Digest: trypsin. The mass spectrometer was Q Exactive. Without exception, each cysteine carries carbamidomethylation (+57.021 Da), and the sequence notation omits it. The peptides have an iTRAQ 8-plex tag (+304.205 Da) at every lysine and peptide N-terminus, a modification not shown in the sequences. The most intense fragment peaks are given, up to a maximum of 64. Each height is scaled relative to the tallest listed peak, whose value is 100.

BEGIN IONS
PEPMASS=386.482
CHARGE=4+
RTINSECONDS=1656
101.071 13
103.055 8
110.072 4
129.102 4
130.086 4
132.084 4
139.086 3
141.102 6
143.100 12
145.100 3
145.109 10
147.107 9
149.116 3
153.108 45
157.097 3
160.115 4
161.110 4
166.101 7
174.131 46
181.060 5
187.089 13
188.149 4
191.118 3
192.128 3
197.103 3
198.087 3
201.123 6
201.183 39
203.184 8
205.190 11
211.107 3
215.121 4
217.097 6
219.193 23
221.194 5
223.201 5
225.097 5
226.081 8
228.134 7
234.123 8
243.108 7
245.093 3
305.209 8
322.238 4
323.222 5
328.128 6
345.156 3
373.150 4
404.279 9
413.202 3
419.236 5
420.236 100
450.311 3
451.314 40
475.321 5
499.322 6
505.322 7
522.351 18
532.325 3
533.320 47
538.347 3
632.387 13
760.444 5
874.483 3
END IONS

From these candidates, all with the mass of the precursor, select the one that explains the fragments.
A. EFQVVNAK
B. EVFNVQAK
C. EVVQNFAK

It's C: EVVQNFAK. b and y ions with a match: 2 for A, 3 for B and 6 for C.

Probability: 0.98
Fragment annotation:
mz,ion
451.314,y1
522.351,y2
533.320,b2
632.387,b3
760.444,b4
874.483,b5
505.322,a2
101.071,immonium Q
305.209,intact tag